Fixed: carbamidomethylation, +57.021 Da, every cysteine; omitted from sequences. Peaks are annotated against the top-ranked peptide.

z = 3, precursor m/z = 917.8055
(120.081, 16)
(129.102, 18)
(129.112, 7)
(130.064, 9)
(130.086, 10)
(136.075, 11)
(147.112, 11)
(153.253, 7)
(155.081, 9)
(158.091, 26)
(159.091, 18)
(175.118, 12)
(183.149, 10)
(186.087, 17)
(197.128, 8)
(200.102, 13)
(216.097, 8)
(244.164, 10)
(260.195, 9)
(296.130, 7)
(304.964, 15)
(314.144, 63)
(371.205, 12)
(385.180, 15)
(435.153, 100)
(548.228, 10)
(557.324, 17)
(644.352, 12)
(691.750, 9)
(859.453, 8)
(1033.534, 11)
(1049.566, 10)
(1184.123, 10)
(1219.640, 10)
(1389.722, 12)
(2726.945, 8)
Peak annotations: 129.102 (y1-H2O) | 130.086 (y1-NH3) | 147.112 (y1) | 158.091 (a2) | 186.087 (b2) | 200.102 (int. AQ) | 216.097 (int. SQ) | 260.195 (y2) | 296.130 (b3-H2O) | 314.144 (b3) | 385.180 (b4) | 557.324 (y5) | 644.352 (y6) | 859.453 (y8) | 1033.534 (y10) | 1184.123 (y23++) | 1219.640 (y24++) | 1389.722 (y14)
Ranking:
#1 NAQAPLSLTESHLATLASSSQSPEAIK	90%
Calculated mass: 2750.4087 Da; Matched intensity: 49%; Backbone bonds with an ion: 10 of 26; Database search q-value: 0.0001; From protein: Dual E2 ubiquitin-conjugating enzyme/E3 ubiquitin-protein ligase BIRC6 (Birc6, O88738); Location: 3621-3647; Species: Mus musculus; Neutral mass: 2750.395 Da

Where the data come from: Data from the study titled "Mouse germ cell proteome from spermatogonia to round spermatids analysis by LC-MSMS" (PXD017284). The specimen is from Mus musculus. Recorded for this sample: material: male germ cells; fraction: fraction 3. The protease here was trypsin. Spectra were acquired by HCD fragmentation; the instrument was Q Exactive HF.